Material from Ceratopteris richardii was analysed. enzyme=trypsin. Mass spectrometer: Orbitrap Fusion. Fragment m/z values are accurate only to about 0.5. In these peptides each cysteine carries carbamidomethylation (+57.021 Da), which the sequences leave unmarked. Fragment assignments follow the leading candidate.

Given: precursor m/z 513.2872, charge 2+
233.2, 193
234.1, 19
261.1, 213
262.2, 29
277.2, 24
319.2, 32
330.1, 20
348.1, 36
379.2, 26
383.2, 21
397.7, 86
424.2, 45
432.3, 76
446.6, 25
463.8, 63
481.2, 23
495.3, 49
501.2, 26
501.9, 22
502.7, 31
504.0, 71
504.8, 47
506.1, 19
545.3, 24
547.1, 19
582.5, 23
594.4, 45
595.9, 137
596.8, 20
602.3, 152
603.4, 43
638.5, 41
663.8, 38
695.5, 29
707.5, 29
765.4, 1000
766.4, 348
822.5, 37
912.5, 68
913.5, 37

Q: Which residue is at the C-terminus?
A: K, that is, lysine.

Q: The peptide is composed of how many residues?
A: Length: 9 residues.

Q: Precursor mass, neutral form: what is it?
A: A neutral mass of 1024.560 Da follows from (m/z − 1.00728) × 2.

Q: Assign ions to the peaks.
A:
319.2  y3 +DGK
432.3  y4 +L
545.3  y5 +I
602.3  y6 +G
765.4  y7 +Y
383.2  y7++
912.5  y8 +F
261.1  b2 +IF
424.2  b3 +Y
481.2  b4 +G
594.4  b5 +I
707.5  b6 +L
822.5  b7 +D
233.2  a2
603.4  y6 M+1
766.4  y7 M+1
913.5  y8 M+1

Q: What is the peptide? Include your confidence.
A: IFYGILDGK
Confidence: high

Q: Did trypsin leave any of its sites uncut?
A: There are none.

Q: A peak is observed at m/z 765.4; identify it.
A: At m/z 765.4: y7, corresponding to the last 7 residues (YGILDGK), charge 1+.

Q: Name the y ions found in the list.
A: y3, y4, y5, y6, y7 and y8.